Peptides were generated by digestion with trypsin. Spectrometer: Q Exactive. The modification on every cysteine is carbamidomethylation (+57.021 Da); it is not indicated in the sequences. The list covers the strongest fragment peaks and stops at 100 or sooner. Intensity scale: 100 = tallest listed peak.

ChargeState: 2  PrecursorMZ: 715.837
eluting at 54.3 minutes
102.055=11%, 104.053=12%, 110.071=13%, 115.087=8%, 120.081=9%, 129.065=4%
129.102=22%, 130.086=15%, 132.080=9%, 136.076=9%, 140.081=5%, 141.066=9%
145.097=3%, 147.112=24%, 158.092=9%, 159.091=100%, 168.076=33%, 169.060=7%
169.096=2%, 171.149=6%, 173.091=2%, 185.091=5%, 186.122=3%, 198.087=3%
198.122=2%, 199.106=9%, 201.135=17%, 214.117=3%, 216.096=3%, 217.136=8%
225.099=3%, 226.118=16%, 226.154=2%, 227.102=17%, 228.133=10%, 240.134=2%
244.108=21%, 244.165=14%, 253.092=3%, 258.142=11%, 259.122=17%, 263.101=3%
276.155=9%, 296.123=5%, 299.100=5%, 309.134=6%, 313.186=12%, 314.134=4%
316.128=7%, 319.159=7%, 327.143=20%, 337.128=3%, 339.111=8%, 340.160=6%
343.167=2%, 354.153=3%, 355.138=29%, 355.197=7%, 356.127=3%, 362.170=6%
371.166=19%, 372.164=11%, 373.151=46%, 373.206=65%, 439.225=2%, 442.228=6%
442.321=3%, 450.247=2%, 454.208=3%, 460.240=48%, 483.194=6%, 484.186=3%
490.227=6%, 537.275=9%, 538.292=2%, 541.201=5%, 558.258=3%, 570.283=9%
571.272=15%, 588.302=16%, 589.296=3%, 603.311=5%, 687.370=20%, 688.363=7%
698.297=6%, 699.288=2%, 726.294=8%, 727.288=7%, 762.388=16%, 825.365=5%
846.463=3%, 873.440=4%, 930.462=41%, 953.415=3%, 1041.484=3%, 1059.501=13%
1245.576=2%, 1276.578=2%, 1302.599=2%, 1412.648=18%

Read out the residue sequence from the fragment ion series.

The precursor ion (m/z 715.837, charge 2+) has a neutral mass of 1429.659 Da.

The y series goes from the C-terminus, and its starting value is water plus a proton (19.018):
y1 147.112: +128.094 = K
y2 276.155: +129.043 = E
y3 373.206: +97.051 = P
y4 460.240: +87.034 = S
y5 588.302: +128.062 = Q
y6 687.370: +99.068 = V
y7 873.440: +186.070 = W
y8 930.462: +57.022 = G
y9 1059.501: +129.039 = E
y10 1245.576: +186.075 = W
y11 1302.599: +57.023 = G
Gap from the last y ion to MH+: 128.07 = Q

Record: peptide QGWEGWVQSPEK, matched; mass 1429.663 Da, calculated.

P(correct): 0.99
What each peak is:
102.055 → E immonium
129.102 → y1-H2O
130.086 → y1-NH3
147.112 → y1
158.092 → a2
159.091 → W immonium
168.076 → b2-H2O
169.060 → b2-NH3
185.091 → internal SP
198.087 → internal QS-H2O
199.106 → internal PE-CO
216.096 → internal QS
227.102 → internal PE
228.133 → internal VQ
244.108 → internal GW
258.142 → y2-H2O
259.122 → y2-NH3
276.155 → y2
296.123 → internal SPE-H2O
314.134 → internal SPE
316.128 → internal WE
354.153 → b3-H2O
355.138 → b3-NH3
355.197 → y3-H2O
372.164 → b3
373.151 → internal GWE
373.206 → y3
442.228 → y4-H2O
460.240 → y4
483.194 → b4-H2O
484.186 → b4-NH3
541.201 → b5-NH3
570.283 → y5-H2O
571.272 → y5-NH3
588.302 → y5
687.370 → y6
726.294 → b6-H2O
727.288 → b6-NH3
825.365 → b7-H2O
873.440 → y7
930.462 → y8
953.415 → b8-H2O
1041.484 → y9-H2O
1059.501 → y9
1245.576 → y10
1302.599 → y11